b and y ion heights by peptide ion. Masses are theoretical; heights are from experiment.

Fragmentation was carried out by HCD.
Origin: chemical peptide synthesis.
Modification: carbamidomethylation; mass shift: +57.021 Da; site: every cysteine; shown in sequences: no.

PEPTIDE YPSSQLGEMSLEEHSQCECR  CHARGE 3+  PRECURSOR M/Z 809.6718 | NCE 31
175.12: 1200 y1
261.12: 3200 b2
335.15: 2199 y2
348.16: 1100 b3
435.19: 700 b4
464.19: 900 y3
488.69: 2300 y7^2+
553.21: 800 y8^2+
563.25: 800 b5
617.73: 1100 y9^2+
624.22: 2099 y4
674.27: 900 y10^2+
676.33: 500 b6
717.79: 1700 y11^2+
752.28: 2199 y5
783.31: 3100 y12^2+
794.85: 500 b14^2+
839.31: 7699 y6
847.83: 1300 y13^2+
862.39: 600 b8
876.34: 9999 y14^2+
932.88: 6298 y15^2+
976.37: 4399 y7
996.91: 700 y16^2+
1040.43: 3200 y17^2+
1080.47: 400 b10
1083.95: 4899 y18^2+
1105.41: 3100 y8
1132.47: 900 y19^2+
1234.46: 3100 y9
1347.54: 1300 y10
1434.57: 1700 y11
1565.61: 700 y12
1751.68: 800 y14

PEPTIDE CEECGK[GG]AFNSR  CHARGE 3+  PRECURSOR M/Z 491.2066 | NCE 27
175.12: 300 y1
262.15: 700 y2
290.08: 1800 b2
297.65: 300 y5^2+
376.19: 3300 y3
418.72: 1000 y6^2+
419.12: 1500 b3
439.66: 1400 b6^2+
447.23: 500 y7^2+
475.18: 700 b7^2+
523.26: 7499 y4
527.25: 1100 y8^2+
548.71: 100 b8^2+
579.15: 1000 b4
591.77: 900 y9^2+
594.30: 9999 y5
636.18: 900 b5
656.29: 300 y10^2+
836.44: 200 y6
878.31: 200 b6
893.46: 300 y7
949.35: 200 b7

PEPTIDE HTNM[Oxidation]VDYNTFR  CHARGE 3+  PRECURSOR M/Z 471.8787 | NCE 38
175.12: 4699 y1
239.11: 3200 b2
250.60: 3899 b4^2+
300.13: 200 b5^2+
322.19: 2099 y2
353.16: 9999 b3
423.24: 3401 y3
496.20: 100 b8^2+
500.19: 7201 b4
537.28: 5497 y4
599.26: 700 b5
700.34: 6000 y5
714.29: 1400 b6
815.37: 3501 y6
914.44: 300 y7

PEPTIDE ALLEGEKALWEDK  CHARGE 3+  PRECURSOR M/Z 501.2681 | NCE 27
147.11: 300 y1
185.13: 1899 b2
262.14: 800 y2
298.21: 300 b3
391.18: 200 y3
445.24: 100 y7^2+
538.27: 2199 y9^2+
577.26: 600 y4
602.80: 2900 y10^2+
659.34: 9999 y11^2+
690.35: 300 y5
715.88: 900 y12^2+
741.41: 200 b7
761.38: 500 y6
812.45: 100 b8
889.48: 200 y7
1075.54: 400 y9

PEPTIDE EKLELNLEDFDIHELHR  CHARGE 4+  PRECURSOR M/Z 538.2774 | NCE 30
175.12: 1300 y1
258.14: 100 b2
312.18: 1000 y2
346.19: 1300 y5^2+
402.73: 1999 y6^2+
425.26: 900 y3
460.24: 1500 y7^2+
475.24: 200 y11^3+
485.27: 800 b8^2+
533.78: 3100 y8^2+
554.30: 2099 y4
591.29: 6498 y9^2+
655.81: 9999 y10^2+
691.36: 4099 y5
712.35: 2900 y11^2+
727.40: 4099 b6
804.45: 900 y6
840.48: 600 b7
919.47: 700 y7
1066.54: 200 y8

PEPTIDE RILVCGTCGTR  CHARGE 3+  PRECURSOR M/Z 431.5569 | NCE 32
175.12: 2199 y1
247.11: 600 y4^2+
270.19: 2099 b2
276.17: 300 y2
297.64: 200 y5^2+
333.19: 4099 y3
383.28: 9999 b3
400.73: 200 b7^2+
406.16: 200 y7^2+
482.34: 8998 b4
493.22: 6201 y4
509.25: 200 b9^2+
594.27: 1700 y5
642.38: 1000 b5
651.29: 4499 y6
699.40: 1300 b6
800.44: 200 b7
811.32: 1400 y7